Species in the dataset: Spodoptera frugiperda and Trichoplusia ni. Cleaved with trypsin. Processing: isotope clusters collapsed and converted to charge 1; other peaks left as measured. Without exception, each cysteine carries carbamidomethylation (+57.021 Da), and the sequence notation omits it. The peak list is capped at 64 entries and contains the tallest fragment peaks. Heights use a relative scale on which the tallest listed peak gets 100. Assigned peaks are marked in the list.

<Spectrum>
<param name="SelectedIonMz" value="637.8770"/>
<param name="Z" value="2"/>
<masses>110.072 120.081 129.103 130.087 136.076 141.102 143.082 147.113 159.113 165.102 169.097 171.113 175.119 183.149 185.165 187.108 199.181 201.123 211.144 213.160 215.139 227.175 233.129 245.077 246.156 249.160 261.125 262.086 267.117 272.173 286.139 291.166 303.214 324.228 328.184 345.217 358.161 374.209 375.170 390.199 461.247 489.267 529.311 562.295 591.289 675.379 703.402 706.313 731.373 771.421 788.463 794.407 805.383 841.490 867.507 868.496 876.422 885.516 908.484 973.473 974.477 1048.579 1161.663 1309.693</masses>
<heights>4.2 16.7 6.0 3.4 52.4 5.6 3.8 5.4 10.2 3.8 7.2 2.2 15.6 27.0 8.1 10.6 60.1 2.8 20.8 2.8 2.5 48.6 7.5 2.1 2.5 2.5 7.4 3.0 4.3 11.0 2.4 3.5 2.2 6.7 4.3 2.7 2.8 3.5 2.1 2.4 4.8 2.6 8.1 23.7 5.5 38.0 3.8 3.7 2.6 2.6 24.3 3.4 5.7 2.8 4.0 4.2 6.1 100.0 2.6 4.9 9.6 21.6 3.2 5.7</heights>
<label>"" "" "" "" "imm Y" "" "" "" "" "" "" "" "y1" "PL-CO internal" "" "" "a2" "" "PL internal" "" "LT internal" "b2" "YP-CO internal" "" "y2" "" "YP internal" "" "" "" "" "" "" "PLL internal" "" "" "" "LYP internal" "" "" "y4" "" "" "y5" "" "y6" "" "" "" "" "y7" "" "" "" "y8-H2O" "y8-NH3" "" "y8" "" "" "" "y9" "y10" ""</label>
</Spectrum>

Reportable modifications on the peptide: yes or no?
No.

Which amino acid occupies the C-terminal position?
Arginine (R).

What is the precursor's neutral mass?
1273.739 Da, i.e. (m/z − 1.00728) × 2.

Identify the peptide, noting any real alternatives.
1. ILYPLLTNTAR	almost certain

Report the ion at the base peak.
m/z 885.516, ion y8, the last 8 residues (PLLTNTAR), charge 1+.

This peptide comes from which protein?
Carbonyl reductase [NADPH] 1-like (LOC118273523, A0A2H1WXI4, Spodoptera frugiperda), residues 121 to 131.

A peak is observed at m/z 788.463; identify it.
The peak at m/z 788.463 is y7: the last 7 residues (LLTNTAR), charge 1+.

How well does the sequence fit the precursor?
Theoretical m/z = 637.8770, thus error = 0.0 ppm.